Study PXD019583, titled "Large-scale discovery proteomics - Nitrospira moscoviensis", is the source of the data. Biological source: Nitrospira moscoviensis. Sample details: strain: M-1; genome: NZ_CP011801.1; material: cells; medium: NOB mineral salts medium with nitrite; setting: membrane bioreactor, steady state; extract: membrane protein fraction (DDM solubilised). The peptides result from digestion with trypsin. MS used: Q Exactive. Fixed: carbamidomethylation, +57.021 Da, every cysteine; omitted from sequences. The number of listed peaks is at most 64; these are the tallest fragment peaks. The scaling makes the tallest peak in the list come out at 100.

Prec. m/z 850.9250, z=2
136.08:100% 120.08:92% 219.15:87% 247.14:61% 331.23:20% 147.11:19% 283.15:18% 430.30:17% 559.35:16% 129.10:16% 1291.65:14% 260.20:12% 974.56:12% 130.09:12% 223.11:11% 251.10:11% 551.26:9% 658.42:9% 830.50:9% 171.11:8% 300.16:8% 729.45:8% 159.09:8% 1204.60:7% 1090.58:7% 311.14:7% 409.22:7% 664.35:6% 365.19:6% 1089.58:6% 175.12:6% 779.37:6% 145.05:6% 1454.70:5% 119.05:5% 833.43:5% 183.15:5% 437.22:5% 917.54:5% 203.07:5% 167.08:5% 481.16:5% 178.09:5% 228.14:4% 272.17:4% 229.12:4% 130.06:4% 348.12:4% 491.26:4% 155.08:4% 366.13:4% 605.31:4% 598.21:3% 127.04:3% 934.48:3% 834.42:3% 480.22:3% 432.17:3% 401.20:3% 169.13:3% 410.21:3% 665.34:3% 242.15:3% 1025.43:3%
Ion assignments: y1 +K = 147.11; y2 +L = 260.20; y3 +A = 331.23; y4 +V = 430.30; y5 +E = 559.35; y6 +V = 658.42; y7 +A = 729.45; y8 +T = 830.50; y9 +S = 917.54; y10 +G = 974.56; y11 +D = 1089.58; y12 +D = 1204.60; y13 +S = 1291.65; y14 +Y = 1454.70; b2 +VF = 247.14; b3 +Y = 410.21; y1-H2O = 129.10; y1-NH3 = 130.09; b10-H2O = 1025.43; a2 = 219.15; int AV = 171.11; int SD = 203.07; int YS-CO = 223.11; int VE = 229.12; int YS = 251.10; int FY-CO = 283.15; int AVE = 300.16; int FY = 311.14; int YSD-H2O = 348.12; int YSD = 366.13; int TAVE = 401.20; int YSDD = 481.16; immonium F = 120.08; immonium Y = 136.08; y11 13C = 1090.58
Proposed sequence: VFYSDDGSTAVEVALK (confident)
Chemical formula: C76H117N17O27; Error: +2.9 ppm; Matched intensity: 82%; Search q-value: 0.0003; From protein: Adenosylmethionine-8-amino-7-oxononanoate aminotransferase (bioA, A0A0K2GFS8); Location: 113-128; Protein's organism: Nitrospira moscoviensis; Measured neutral mass: 1699.835 Da; Stretches of unproven order: V1-F2